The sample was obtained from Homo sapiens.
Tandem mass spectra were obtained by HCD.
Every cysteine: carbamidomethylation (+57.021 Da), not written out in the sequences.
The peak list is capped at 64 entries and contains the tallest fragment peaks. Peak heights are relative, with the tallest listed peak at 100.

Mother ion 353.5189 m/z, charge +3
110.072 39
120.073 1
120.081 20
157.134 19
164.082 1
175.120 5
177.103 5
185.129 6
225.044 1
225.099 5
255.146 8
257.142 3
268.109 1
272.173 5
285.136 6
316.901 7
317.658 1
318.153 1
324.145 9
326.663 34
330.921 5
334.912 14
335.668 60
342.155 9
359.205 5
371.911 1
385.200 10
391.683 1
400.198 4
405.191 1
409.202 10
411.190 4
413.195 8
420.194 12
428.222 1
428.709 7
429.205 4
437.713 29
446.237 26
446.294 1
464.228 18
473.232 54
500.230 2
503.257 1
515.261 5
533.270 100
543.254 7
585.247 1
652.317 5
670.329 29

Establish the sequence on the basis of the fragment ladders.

From precursor m/z 353.5189 and charge 3+, the neutral mass comes to 1057.535 Da.

Series: y; read from: C-terminus; start: water plus a proton (19.018):
y1 175.120: +156.102 = R
y2 272.173: +97.053 = P
y3 359.205: +87.032 = S
y4 446.237: +87.032 = S
y5 533.270: +87.033 = S
y6 670.329: +137.059 = H
Taking the last y ion from MH+ leaves 388.21 = unidentified residues

What the steps support is {388.21}HSSSPR; they leave the rest open.

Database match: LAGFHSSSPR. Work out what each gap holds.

LAGF weighs 388.211, for the gap of 388.21.
Total: 1057.530 Da calculated, 1057.535 Da from the precursor.

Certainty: 99%
Identified fragments:
110.072	immonium H
120.081	immonium F
157.134	a2
175.120	y1
185.129	b2
225.099	internal-HS
255.146	y2-NH3
257.142	internal-FH-CO
272.173	y2
285.136	internal-FH
326.663	y6-H2O²⁺
335.668	y6²⁺
342.155	internal-GFH
359.205	y3
400.198	y7-H2O²⁺
409.202	y7²⁺
413.195	internal-AGFH
428.222	y4-H2O
428.709	y8-H2O²⁺
437.713	y8²⁺
446.237	y4
464.228	y9-H2O²⁺
473.232	y9²⁺
515.261	y5-H2O
533.270	y5
652.317	y6-H2O
670.329	y6